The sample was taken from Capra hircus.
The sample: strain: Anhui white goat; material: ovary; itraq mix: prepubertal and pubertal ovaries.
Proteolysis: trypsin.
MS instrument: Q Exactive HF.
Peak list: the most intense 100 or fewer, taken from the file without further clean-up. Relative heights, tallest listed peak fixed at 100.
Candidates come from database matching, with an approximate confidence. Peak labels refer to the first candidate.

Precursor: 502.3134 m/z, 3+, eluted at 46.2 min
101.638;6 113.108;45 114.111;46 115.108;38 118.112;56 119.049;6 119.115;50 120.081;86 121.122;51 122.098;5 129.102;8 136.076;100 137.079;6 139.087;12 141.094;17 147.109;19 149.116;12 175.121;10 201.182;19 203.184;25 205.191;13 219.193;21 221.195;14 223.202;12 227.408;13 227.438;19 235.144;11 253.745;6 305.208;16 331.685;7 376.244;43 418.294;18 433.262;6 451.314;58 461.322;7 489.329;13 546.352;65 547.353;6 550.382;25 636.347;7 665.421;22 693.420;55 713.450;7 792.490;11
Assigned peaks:
y_1	451.314
y_2	550.382
y_3	713.450
b_1	376.244
b_2	489.329
b_3	546.352
b_4	693.420
b_5	792.490
a_4	665.421
Y immonium	136.076
whole tag	305.208
reporter ion	113.108
reporter ion	114.111
reporter ion	115.108
reporter ion	118.112
reporter ion	119.115
reporter ion	121.122
Y immonium M+1	137.079
b_3 M+1	547.353
Assignment: (itraq8)-AIGFVYVK(itraq8) (confident, 99%)
Monoisotopic mass: 1503.9275 Da | Precursor mass error: -6.0 ppm | Matched intensity: 65% | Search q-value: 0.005